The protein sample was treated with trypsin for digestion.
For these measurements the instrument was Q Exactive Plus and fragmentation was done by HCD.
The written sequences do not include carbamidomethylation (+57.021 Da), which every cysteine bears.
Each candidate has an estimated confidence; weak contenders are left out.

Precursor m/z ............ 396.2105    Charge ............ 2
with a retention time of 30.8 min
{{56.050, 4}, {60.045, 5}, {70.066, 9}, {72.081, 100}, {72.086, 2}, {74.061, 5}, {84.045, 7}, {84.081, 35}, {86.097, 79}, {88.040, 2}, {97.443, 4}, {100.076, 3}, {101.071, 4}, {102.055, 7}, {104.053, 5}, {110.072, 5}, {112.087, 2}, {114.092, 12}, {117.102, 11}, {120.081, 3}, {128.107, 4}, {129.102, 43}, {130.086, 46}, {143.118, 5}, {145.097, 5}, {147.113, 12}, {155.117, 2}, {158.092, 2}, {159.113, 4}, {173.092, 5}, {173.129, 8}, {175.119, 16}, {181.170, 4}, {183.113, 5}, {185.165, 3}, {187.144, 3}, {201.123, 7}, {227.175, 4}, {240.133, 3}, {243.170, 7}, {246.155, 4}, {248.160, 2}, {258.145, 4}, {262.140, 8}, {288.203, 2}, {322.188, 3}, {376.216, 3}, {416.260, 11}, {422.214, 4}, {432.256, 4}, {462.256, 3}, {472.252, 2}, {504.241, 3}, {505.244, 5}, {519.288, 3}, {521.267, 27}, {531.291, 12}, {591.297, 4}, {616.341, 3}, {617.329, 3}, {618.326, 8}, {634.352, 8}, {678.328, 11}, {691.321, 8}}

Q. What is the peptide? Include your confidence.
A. {"LSETVDK": 0.98}

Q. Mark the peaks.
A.
| m/z | ion |
|---|---|
| 60.05 | immonium S |
| 72.08 | immonium V |
| 74.06 | immonium T |
| 84.05 | immonium E-H2O |
| 84.08 | immonium K-NH3 |
| 86.10 | immonium L/I |
| 88.04 | immonium D |
| 102.06 | immonium E |
| 129.10 | y1-H2O |
| 130.09 | y1-NH3 |
| 147.11 | y1 |
| 173.13 | a2 |
| 183.11 | b2-H2O |
| 201.12 | b2 |
| 262.14 | y2 |
| 462.26 | y4 |
| 591.30 | y5 |
| 678.33 | y6 |

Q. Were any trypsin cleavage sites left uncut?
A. It has none.